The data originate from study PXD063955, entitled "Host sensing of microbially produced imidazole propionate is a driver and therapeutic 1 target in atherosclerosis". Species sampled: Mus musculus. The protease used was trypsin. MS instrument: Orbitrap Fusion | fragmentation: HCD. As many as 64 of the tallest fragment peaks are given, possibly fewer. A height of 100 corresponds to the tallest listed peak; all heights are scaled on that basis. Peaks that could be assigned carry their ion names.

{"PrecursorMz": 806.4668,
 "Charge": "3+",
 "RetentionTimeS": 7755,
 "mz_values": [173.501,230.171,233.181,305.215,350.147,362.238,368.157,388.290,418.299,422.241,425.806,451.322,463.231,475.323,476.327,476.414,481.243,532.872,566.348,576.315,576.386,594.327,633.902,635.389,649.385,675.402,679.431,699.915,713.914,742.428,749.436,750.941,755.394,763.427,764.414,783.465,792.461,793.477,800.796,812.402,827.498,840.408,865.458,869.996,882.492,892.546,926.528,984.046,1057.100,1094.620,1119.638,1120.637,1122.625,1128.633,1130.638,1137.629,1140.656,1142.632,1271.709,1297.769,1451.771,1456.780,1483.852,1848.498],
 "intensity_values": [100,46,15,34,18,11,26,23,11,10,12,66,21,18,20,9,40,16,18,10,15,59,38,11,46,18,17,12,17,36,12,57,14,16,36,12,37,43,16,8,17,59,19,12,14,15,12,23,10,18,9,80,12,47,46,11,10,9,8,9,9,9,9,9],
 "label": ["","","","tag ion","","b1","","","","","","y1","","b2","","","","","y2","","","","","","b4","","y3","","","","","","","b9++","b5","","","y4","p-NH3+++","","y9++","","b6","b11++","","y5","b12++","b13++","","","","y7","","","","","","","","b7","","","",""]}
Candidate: [+304.2071]-GLSSDTK[+304.2071]PMVNLDK[+304.2071] [firm, 99%]
Elemental formula: C87[13C]21H184N20[15N]6O32S
Share of listed intensity explained: 33%
Bond coverage: 11 of 13
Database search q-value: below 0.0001
From protein: SAP domain-containing ribonucleoprotein (Sarnp, Q9D1J3)
Protein positions: 136-149
Organism: Mus musculus
Precursor neutral mass: 2416.379 Da
Stretches of unproven order: P8-M9